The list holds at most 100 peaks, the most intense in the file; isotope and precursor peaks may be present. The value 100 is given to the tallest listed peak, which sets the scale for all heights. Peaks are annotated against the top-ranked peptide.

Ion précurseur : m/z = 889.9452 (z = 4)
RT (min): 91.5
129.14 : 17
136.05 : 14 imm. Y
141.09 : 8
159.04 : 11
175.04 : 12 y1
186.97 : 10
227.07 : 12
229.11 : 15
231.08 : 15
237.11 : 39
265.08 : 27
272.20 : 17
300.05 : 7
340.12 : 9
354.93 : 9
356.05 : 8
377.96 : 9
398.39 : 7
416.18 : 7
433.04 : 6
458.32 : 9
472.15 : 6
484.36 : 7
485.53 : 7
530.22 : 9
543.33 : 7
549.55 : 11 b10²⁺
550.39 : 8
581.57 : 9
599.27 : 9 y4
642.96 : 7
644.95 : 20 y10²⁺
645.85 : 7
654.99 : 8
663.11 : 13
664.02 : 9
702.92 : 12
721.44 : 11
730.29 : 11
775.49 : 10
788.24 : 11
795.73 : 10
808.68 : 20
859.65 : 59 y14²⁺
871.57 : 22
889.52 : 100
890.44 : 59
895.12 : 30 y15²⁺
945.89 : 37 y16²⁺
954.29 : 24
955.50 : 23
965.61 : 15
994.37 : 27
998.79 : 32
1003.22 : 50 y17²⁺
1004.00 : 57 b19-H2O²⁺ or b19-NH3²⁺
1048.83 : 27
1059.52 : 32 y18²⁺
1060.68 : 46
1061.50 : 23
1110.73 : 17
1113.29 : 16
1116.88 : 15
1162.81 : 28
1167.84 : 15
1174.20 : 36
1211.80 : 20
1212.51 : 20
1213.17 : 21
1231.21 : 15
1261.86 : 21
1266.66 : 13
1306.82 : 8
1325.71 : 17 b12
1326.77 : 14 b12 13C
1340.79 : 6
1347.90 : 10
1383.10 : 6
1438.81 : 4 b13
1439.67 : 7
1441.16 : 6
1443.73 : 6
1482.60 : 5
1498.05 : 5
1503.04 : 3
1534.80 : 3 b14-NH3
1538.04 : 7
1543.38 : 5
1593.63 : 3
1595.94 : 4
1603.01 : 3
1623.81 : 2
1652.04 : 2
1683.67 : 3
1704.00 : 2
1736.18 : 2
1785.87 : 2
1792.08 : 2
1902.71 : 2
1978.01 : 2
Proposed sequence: KVVLDGEEVQIDILDTAGQEDYAAIRDNYFR at M+1 (confidence 45%); or KVVLDGEEVQIDILDTAGQEDYAAIR(cit)DNYFR (confidence 10%); or KVVLDGEEVQIDILDTAGQ(deam)EDYAAIRDNYFR (confidence 10%); or KVVLDGEEVQIDILDTAGQEDYAAIRDN(deam)YFR (confidence 10%)
Neutral mass: 3555.752 Da (M+1 peak)

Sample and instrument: The origin of the sample is Xenopus laevis. The sample: material: egg extract; extract: biotinylated H3.3 N-terminal tail peptide pull-down, streptavidin beads. Peptides were generated by digestion with trypsin. Fragmentation: HCD; instrument: Orbitrap Fusion. The fragment scans are low resolution (about ±0.5 m/z).